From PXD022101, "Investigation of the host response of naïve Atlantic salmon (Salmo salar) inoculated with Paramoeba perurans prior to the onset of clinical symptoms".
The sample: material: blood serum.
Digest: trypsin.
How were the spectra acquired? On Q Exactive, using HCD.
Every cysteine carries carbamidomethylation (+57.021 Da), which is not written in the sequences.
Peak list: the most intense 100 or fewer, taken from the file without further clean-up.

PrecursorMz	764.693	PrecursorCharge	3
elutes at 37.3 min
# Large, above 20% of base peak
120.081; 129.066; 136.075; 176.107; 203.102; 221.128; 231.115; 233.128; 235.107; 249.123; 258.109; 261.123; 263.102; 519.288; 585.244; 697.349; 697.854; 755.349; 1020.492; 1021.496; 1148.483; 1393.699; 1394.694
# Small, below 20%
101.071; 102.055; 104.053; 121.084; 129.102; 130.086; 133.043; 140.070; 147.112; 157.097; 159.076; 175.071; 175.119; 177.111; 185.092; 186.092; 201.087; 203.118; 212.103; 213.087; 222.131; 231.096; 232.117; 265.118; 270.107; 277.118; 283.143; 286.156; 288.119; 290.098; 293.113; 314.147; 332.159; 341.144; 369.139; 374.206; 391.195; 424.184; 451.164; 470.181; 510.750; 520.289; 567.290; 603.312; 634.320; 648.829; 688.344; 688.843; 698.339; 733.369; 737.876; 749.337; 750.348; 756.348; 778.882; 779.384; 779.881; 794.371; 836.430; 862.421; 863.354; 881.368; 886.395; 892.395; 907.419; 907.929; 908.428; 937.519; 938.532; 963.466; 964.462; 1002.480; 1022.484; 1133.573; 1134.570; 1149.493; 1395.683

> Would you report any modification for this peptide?
None to report.

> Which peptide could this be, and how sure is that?
FTTEGAEYPYLGTLDDTRDK (prob. 0.99)

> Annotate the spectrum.
120.081 F immonium
221.128 a2
136.075 Y immonium
1020.492 y9
697.349 y12 2+
1393.699 y12
231.115 b2-H2O
249.123 b2
519.288 y4
697.854 y12 2+ M+1
258.109 int. EGA
233.128 int. YP-CO
129.066 int. GA
203.102 int. TT
261.123 int. YP
1021.496 y9 M+1
1394.694 y12 M+1
778.882 y13 2+
185.092 int. TT-H2O
332.159 b3-H2O
1133.573 y10
907.419 y16 2+
749.337 y6
213.087 int. TE-H2O
634.320 y5
779.384 y13 2+ M+1
102.055 E immonium
231.096 int. TE
288.119 int. TEG
862.421 y7
101.071 int. GA-CO
201.087 int. AE
374.206 int. PYL
129.102 y1-H2O
567.290 y10 2+
147.112 y1
222.131 a2 M+1
293.113 int. EY
1134.570 y10 M+1
963.466 y8
130.086 y1-NH3
779.881 y13 2+ M+2
270.107 int. TEG-H2O
688.843 y12-NH3 2+
232.117 b2-H2O M+1
159.076 int. GT
1002.480 y9-H2O
424.184 int. YPY
510.750 y9 2+
688.344 y12-H2O 2+
265.118 int. EY-CO
881.368 b8-H2O
1022.484 y18 2+
520.289 y4 M+1
121.084 F immonium M+1
648.829 y11 2+
964.462 y8 M+1

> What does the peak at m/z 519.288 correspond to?
The peak at m/z 519.288 comes from y4, that is, the last 4 residues (TRDK), charge 1+.

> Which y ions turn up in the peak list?
y1, y4, y5, y6, y7, y8, y9, y10, y11, y12, y13, y16 and y18.

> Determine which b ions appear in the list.
b2.

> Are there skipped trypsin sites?
Missed cleavages: 1; C-terminal to R18.